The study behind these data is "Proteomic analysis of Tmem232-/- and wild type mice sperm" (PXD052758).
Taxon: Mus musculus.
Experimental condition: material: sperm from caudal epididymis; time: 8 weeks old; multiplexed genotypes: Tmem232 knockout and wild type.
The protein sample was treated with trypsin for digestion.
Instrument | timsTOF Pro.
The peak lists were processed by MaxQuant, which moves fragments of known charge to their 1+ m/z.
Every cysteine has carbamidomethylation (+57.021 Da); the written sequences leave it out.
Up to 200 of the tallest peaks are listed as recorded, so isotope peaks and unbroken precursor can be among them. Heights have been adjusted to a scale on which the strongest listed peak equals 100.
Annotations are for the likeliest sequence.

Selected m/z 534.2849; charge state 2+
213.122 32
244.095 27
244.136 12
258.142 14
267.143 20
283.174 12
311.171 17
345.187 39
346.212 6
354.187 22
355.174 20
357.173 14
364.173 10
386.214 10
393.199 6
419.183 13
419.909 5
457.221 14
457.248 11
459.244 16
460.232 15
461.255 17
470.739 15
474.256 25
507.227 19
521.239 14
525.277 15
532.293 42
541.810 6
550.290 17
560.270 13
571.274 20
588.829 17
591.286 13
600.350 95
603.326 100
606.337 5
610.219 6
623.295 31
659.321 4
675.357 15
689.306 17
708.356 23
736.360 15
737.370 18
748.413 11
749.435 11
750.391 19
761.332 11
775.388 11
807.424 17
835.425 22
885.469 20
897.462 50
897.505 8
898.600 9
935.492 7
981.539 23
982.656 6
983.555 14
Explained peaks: 258.142 is y_2-NH3, 346.212 is y_3, 457.221 is int AWAQ, 525.277 is precursor-H2O++, 532.293 is y_4, 603.326 is y_5, 750.391 is y_6, 775.388 is b_7-H2O, 897.462 is y_7
Best hit: GIFFAWAQK (prob. 0.99)
Elemental formula: C54H74N12O11 | Calculated monoisotopic mass: 1066.5600 Da | Precursor error: -4.4 ppm | Explained intensity: 24% | Bond coverage: 5 of 8 | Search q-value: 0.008 | Protein match: Phenylethanolamine N-methyltransferase (Pnmt, P40935) | Neutral mass: 1066.555 Da